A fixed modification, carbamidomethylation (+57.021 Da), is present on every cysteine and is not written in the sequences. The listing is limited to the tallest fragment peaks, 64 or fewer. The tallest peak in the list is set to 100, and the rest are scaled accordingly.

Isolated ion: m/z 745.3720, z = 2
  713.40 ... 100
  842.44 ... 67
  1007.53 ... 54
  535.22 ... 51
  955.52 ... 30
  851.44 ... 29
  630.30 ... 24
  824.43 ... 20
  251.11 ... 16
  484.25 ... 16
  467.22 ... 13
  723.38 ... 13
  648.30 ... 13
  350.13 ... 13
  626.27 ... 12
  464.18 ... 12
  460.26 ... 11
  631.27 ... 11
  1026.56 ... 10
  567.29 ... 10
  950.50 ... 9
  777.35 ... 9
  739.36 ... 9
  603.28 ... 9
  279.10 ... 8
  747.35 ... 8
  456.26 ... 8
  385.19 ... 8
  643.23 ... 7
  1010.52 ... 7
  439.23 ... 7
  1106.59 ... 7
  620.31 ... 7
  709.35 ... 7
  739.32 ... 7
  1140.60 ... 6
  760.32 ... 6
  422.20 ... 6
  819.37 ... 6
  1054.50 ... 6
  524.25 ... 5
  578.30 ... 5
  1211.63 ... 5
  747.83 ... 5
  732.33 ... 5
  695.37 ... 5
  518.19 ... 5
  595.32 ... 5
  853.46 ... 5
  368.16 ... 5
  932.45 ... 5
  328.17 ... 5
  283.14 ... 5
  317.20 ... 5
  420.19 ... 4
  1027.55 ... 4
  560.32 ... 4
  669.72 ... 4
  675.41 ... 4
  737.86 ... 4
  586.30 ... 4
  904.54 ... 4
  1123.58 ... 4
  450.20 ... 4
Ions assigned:
251.11,a2
279.10,b2
350.13,b3
420.19,internal-YANA
439.23,internal-PGVQG
460.26,y5
464.18,b4
518.19,b5-NH3
535.22,b5
630.30,b6-H2O
631.27,b6-NH3
648.30,b6
713.40,y8
760.32,b7-NH3
777.35,b7
824.43,y9-H2O
842.44,y9
955.52,y10
1026.56,y11
1123.58,y12-NH3
1140.60,y12
1211.63,y13
Ranking:
1. DYANAIEPGVQGGAK: confident
PTMs: none
Intensity explained: 55%
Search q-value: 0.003
Source protein: SGNH hydrolase-type esterase domain-containing protein (XAT740_LOCUS24931, A0A814Y7H4)
Protein positions: 174-188
Observed mass: 1488.729 Da
Cleavage: one end was not made by the enzyme

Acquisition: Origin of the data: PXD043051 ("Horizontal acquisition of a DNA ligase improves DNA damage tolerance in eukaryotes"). Sample origin: Adineta vaga. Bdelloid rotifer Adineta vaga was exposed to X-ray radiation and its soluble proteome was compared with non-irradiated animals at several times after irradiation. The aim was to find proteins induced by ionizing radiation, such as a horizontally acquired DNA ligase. Conditions of this sample: material: whole animal soluble protein extract. The peptides result from digestion with trypsin. Instrument of acquisition: timsTOF Pro.